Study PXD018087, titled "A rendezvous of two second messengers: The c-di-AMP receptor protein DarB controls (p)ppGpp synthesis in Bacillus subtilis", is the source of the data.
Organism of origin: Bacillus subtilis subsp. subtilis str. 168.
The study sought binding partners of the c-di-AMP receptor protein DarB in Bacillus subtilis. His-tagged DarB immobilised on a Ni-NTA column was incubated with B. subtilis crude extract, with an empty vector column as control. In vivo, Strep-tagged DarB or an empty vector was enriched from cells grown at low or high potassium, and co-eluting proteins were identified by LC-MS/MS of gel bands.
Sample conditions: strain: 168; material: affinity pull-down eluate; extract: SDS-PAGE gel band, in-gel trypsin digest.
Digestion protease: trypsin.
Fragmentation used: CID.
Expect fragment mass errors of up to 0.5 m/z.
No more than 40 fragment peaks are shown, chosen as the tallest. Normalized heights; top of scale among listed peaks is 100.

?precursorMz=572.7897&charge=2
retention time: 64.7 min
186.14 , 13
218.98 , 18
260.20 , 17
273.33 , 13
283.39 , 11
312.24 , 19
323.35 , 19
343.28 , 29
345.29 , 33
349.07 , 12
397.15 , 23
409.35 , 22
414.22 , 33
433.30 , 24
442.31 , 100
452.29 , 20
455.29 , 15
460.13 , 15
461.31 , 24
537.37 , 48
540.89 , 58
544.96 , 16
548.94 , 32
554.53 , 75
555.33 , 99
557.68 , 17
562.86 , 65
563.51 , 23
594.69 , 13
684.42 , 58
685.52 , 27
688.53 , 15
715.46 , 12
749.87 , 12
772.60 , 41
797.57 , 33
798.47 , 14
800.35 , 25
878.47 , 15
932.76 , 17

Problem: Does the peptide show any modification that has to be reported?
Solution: Yes, namely oxidation on M1.

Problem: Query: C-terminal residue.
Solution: Lysine, written K.

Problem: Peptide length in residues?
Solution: 9 amino acid residues.

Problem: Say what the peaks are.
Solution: 260.20 y2 +LK, 537.37 y4 +YN, 684.42 y5 +F, 797.57 y6 +I, 218.98 b2 +M(+15.99)A, 461.31 b4 +EI, 433.30 a4, 685.52 y5 13C, 798.47 y6 13C

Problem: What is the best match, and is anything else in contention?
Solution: M(+15.99)AEIFYNLK
Confidence: 99%
Could also be: none close

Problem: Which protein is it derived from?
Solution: Response regulator aspartate phosphatase A (rapA, Q00828), residues 147 to 155.

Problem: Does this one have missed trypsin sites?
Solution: No, none.

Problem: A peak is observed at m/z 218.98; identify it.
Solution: The signal at m/z 218.98 corresponds to b2, namely the first 2 residues (MA), charge 1+.